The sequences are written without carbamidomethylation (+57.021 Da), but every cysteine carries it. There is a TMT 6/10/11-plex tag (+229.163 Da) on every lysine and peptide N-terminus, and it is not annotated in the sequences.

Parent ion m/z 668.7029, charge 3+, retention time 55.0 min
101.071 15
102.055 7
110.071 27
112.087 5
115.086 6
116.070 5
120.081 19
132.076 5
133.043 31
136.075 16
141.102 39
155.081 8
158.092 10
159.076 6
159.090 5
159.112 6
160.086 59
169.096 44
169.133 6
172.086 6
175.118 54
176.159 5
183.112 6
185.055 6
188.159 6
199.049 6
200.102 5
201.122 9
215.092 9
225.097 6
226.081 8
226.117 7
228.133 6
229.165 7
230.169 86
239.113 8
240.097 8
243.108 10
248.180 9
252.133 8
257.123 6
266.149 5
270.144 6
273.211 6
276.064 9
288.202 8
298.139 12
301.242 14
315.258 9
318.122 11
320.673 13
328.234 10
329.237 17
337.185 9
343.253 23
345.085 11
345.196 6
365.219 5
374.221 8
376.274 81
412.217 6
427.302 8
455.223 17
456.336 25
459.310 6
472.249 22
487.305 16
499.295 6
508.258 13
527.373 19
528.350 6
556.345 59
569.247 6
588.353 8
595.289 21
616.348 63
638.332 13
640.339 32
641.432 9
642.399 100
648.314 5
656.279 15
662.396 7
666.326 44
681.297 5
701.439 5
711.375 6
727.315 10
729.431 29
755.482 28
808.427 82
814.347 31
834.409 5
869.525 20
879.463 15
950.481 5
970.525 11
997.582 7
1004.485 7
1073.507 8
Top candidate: ILADLNQQAPAPAPAER
Estimated confidence: 99%
PTMs: only the fixed ones
Molecular formula: C85[13C]4H147N24[15N]O27
Error: -6.7 ppm
Bonds covered: 13 of 16
Protein: Krueppel-like factor 13 (Klf13, Q9JJZ6)
Residues: 66-82
Species: Mus musculus
Observed mass: 2003.087 Da
Peak labels: 101.071 immonium Q; 102.055 immonium E; 112.087 immonium R-NH3; 158.092 y1-NH3; 175.118 y1; 230.169 intact tag; 266.149 int PAP; 298.139 int PAE; 315.258 a1; 320.673 y6++; 337.185 int APAP; 343.253 b1; 455.223 y4-NH3; 456.336 b2; 472.249 y4; 527.373 b3; 640.339 y6; 642.399 b4; 711.375 y7; 755.482 b5; 808.427 y8; 869.525 b6; 879.463 y9; 997.582 b7

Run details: The sample under study is from Mus musculus. Sample details: material: CD4+ T cell blasts; extract: streptavidin affinity purification; mixed: p110δ-AviTag vs control pull-down, unstimulated vs TCR-stimulated. Enzyme used for proteolysis: trypsin. Instrument = Q Exactive Plus; fragmentation = HCD.